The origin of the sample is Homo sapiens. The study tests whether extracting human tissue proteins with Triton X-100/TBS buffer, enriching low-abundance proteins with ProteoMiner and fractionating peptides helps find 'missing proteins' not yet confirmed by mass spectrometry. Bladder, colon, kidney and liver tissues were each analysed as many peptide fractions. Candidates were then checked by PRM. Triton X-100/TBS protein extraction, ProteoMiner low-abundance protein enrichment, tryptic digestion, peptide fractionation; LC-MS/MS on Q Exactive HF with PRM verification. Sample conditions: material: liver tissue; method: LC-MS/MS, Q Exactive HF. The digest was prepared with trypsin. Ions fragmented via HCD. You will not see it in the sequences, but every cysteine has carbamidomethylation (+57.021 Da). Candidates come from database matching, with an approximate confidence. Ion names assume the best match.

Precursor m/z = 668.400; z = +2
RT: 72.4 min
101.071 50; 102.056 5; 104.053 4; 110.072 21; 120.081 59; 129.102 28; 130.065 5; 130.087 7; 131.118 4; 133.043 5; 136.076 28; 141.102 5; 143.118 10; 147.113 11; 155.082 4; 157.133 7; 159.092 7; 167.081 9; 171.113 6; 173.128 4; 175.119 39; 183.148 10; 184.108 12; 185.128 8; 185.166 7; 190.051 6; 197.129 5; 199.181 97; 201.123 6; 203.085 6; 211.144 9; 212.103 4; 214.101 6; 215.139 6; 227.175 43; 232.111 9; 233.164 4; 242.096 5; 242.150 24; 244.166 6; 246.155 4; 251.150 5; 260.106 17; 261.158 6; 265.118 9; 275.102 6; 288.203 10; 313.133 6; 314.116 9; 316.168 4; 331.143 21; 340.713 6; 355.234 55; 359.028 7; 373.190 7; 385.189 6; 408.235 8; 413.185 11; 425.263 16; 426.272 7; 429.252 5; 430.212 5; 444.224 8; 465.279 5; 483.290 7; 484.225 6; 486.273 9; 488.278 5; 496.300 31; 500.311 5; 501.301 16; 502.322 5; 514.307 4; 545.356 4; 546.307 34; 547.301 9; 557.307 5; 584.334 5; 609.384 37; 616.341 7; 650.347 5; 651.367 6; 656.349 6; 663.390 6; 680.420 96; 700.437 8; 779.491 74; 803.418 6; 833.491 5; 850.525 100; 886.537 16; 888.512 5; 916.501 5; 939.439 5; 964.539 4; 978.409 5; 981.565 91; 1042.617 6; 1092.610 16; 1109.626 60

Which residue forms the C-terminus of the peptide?
Arginine (R).

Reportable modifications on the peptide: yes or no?
The answer is no.

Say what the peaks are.
y1+ +R (175.119), y2+ +I (288.203), y3+ +H (425.263), y4+ +A (496.300), y5+ +L (609.384), y6+ +A (680.420), y6++ (340.713), y7+ +V (779.491), y8+ +A (850.525), y9+ +M (981.565), y10+ +Q (1109.626), b2+ +LI (227.175), b3+ +Q (355.234), b4+ +M (486.273), b5+ +A (557.307), y3-NH3+ (408.235), y6-NH3+ (663.390), y8-NH3+ (833.491), y9-NH3+ (964.539), a2+ (199.181), internal AV-CO (143.118), internal AL-CO (157.133), internal AV (171.113), internal AL (185.128), internal MA (203.085), internal QM-CO (232.111), internal IQ (242.150), internal HI (251.150), internal QM (260.106), internal QMA (331.143), internal IQM (373.190), internal QMAV (430.212), internal IQMA (444.224), imm. Q (101.071), imm. M (104.053), imm. H (110.072)

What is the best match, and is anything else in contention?
- LIQMAVALAHIR (99%)

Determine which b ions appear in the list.
b2, b3, b4 and b5.